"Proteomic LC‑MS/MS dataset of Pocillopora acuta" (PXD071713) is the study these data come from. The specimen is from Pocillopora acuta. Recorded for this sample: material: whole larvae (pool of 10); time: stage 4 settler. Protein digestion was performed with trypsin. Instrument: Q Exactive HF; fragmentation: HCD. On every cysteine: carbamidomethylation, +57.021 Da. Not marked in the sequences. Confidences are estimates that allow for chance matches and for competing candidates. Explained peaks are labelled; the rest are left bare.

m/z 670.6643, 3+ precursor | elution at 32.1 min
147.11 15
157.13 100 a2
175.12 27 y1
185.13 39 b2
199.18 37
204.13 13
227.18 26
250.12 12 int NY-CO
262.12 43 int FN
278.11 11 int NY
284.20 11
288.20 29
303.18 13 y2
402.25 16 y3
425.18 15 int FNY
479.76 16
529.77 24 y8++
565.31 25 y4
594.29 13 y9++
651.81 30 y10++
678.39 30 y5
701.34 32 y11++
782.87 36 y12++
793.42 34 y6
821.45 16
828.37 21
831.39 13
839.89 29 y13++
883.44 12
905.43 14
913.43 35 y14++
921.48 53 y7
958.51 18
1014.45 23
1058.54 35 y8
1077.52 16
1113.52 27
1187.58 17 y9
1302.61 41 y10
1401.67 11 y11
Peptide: AIFNYVDEHQDLYVQR
Est. probability: 0.99
Modified residues: none
Elemental formula: C91H132N24O28
Precursor mass error: +3.4 ppm
Share of listed intensity explained: 70%
Bonds covered: 14 of 15
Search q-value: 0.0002
Residues the ladder does not order: A1-I2